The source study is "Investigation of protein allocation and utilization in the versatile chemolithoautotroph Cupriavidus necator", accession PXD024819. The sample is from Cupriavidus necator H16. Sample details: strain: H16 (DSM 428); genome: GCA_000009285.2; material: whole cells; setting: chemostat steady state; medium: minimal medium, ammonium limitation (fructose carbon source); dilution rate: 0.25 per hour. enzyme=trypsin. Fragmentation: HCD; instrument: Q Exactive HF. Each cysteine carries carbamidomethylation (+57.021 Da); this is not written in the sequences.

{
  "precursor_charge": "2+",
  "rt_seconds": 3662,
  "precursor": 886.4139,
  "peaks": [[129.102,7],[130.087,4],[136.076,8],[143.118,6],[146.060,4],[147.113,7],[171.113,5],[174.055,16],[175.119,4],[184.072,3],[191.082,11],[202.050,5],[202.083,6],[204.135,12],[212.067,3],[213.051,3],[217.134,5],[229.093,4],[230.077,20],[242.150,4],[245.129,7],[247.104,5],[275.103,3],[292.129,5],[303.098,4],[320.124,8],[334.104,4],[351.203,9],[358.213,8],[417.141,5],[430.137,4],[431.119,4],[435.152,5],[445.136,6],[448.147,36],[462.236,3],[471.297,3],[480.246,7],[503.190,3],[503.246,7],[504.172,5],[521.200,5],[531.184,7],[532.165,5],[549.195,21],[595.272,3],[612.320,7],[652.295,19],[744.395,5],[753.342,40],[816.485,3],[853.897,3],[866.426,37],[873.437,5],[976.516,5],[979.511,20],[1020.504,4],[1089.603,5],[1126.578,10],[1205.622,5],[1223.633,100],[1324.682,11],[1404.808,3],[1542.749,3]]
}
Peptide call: NDW[+31.9898]TPFLLTGDEFGK (90%)
PTMs: dioxidation on W3
Calculated monoisotopic mass: 1770.8101 Da
Precursor error: +1.8 ppm
Intensity explained: 77%
Bonds covered: 13 of 14
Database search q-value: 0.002
Protein match: Probable extra-cytoplasmic solute receptor,putative component of transport system, tripartite tricarboxylate transport (TTT) family (H16_A3718, Q0K5E7)
Protein's organism: Cupriavidus necator
Order not shown by the fragments: N1-D2
Peak assignments: 129.102 = y1-H2O; 130.087 = y1-NH3; 147.113 = y1; 202.083 = a2; 204.135 = y2; 212.067 = b2-H2O; 213.051 = b2-NH3; 217.134 = PF-CO internal; 230.077 = b2; 245.129 = PF internal; 292.129 = W[+31.9898]T-CO internal; 320.124 = W[+31.9898]T internal; 334.104 = DW[+31.9898] internal; 351.203 = y3; 358.213 = PFL internal; 417.141 = DW[+31.9898]T-H2O internal; 430.137 = b3-H2O; 431.119 = b3-NH3; 435.152 = DW[+31.9898]T internal; 448.147 = b3; 462.236 = y4-H2O; 471.297 = PFLL internal; 480.246 = y4; 521.200 = a4; 531.184 = b4-H2O; 532.165 = b4-NH3; 549.195 = b4; 595.272 = y5; 612.320 = y11^2; 652.295 = y6; 753.342 = y7; 866.426 = y8; 979.511 = y9; 1126.578 = y10; 1205.622 = y11-H2O; 1223.633 = y11; 1324.682 = y12; 1542.749 = y13